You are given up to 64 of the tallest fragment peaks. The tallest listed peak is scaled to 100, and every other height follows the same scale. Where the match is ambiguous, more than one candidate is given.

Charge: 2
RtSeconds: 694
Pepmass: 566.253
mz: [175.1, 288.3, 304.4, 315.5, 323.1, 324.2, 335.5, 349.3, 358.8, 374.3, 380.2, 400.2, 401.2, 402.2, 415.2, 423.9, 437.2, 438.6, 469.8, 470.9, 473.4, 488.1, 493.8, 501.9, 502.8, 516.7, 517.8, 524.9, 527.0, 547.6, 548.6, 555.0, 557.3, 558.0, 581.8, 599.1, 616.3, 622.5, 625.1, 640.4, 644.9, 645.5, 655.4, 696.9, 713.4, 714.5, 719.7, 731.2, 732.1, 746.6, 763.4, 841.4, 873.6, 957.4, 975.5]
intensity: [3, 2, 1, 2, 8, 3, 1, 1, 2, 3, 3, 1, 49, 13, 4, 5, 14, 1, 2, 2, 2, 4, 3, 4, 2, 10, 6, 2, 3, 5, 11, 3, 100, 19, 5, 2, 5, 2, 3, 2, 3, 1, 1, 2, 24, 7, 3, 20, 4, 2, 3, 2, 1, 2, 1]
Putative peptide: EENDKDPER (99%)
Elemental formula: C44H70N14O21 | Bonds covered: 7 of 8 | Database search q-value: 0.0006 | Organism: Homo sapiens | Observed mass: 1130.491 Da
Assigned peaks:
y1 175.1
y3 401.2
y6^2 380.2
y7^2 437.2
y8^2 501.9
b4 488.1
b5 616.3
b6 731.2
b8 957.4
b6-H2O 713.4
p-H2O^2 557.3
p-NH3^2 558.0
y3 isotope 402.2
b6-H2O isotope 714.5
b6 isotope 732.1

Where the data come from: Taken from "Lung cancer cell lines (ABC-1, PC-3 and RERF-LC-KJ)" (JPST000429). Source species: Homo sapiens. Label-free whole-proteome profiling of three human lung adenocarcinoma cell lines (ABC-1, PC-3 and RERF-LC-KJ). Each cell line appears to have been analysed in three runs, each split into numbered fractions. Conditions of this sample: strain: ABC-1; material: cells; health: lung adenocarcinoma. Enzyme used for proteolysis: trypsin. The spectra come from LTQ Orbitrap, and fragmentation was by CID. Fragment m/z values are accurate only to about 0.5.